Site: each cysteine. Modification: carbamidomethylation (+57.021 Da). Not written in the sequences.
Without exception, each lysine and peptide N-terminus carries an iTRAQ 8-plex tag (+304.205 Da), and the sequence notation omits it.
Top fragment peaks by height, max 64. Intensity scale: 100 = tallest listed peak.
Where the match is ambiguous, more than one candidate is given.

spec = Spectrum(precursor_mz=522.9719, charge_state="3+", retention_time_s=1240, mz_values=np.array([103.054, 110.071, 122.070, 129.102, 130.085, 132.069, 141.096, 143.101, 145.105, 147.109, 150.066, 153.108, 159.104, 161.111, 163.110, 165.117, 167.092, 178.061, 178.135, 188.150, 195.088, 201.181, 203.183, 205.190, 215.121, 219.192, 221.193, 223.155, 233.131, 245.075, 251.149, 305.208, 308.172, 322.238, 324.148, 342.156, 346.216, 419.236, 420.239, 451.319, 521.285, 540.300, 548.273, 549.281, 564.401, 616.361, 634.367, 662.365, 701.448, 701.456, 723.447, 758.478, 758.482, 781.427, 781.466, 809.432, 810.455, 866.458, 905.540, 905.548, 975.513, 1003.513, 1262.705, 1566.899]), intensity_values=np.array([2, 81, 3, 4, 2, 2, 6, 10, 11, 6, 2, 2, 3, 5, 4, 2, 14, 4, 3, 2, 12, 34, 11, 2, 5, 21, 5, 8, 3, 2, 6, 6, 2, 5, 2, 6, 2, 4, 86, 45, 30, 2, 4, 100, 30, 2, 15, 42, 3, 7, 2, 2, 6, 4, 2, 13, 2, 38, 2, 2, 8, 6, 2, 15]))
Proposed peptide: DEIFGHLK 0.99
Modified residues: only the fixed ones | Calculated monoisotopic mass: 1565.9027 Da | Precursor error: -5.6 ppm | Intensity explained: 74% | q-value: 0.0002 | Neutral mass: 1565.894 Da | Order taken from the database: none
What each peak is:
110.071: imm. H
167.092: internal-GH-CO
195.088: internal-GH
223.155: internal-HL-CO
251.149: internal-HL
308.172: internal-GHL
342.156: internal-FGH
420.239: b1
451.319: y1
521.285: a2
549.281: b2
564.401: y2
634.367: a3
662.365: b3
701.456: y3
758.482: y4
809.432: b4
866.458: b5
905.548: y5
975.513: a6
1003.513: b6
1566.899: precursor

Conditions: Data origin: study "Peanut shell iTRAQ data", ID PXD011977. The specimen is from Arachis hypogaea. The sample: run type: fraction series; material: shell; extract: high-pH reversed-phase peptide fraction; itraq channels: mixed treatment conditions. Digestion was done with trypsin. Acquisition instrument: TripleTOF 5600.